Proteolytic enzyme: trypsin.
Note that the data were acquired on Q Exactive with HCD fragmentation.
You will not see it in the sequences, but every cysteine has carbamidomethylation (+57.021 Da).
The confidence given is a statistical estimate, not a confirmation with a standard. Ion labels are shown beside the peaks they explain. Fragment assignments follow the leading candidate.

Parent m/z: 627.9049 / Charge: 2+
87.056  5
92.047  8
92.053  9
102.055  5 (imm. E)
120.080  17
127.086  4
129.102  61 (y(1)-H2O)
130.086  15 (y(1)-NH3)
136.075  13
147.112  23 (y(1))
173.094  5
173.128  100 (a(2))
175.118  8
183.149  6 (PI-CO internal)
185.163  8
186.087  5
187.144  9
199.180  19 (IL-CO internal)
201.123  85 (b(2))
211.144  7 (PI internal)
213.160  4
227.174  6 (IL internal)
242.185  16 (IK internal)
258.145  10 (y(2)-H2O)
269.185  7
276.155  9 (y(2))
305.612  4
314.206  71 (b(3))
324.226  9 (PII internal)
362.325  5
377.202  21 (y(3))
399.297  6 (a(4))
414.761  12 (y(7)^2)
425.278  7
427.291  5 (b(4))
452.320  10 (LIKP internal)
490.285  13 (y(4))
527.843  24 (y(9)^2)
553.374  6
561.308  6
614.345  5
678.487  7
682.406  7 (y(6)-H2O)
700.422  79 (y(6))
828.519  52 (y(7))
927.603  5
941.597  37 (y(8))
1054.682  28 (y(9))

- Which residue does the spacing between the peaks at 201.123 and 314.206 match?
  Spacing 113.083 -> leucine or isoleucine (L/I), residue mass 113.084.

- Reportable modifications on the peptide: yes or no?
  No reportable modification.

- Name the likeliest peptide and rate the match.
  {"SILIKPIITEK": "99%"}